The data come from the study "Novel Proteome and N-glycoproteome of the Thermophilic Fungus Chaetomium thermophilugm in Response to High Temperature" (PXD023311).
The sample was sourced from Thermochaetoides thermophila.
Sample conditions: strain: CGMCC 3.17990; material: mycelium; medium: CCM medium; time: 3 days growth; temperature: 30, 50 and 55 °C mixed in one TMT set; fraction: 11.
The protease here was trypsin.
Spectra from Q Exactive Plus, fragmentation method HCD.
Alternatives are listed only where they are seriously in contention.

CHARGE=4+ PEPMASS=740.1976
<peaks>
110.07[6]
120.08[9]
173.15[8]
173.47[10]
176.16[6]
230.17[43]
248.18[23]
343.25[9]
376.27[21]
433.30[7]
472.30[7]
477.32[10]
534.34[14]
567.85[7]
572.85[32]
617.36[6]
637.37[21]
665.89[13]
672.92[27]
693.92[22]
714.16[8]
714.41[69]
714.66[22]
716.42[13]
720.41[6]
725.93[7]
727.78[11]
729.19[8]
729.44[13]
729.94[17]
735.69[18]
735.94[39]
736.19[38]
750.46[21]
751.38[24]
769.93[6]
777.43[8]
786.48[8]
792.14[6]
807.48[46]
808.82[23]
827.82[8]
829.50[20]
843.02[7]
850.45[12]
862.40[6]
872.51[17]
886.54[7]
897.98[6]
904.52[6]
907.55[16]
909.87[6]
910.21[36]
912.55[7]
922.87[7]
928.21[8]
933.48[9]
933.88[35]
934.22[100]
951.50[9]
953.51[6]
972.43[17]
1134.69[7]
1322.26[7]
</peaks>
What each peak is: {"tag ion": 230.17, "b1": 343.25, "y1": 376.27, "b2": 472.30, "y2": 477.32, "y5(2+)": 567.85, "b6(2+)": 572.85, "b7(2+)": 637.37, "y7(2+)": 672.92, "b8(2+)": 693.92, "b13(3+)": 727.78, "y8(2+)": 729.94, "p-H2O(4+)": 735.69, "p-NH3(4+)": 735.94, "p-NH3(4+) iso1": 736.19, "b9(2+)": 750.46, "y4": 777.43, "y9(2+)": 786.48, "b10(2+)": 807.48, "b15(3+)": 827.82, "y15(3+)": 829.50, "y10(2+)": 843.02, "y16(3+)": 872.51, "y11(2+)": 907.55, "b12(2+)": 912.55, "y5": 1134.69}
Ranking:
#1 (+229.16)-LEISK(+229.16)DELLNPIK(+229.16)QD(+57.02)TK(+229.16) - 65%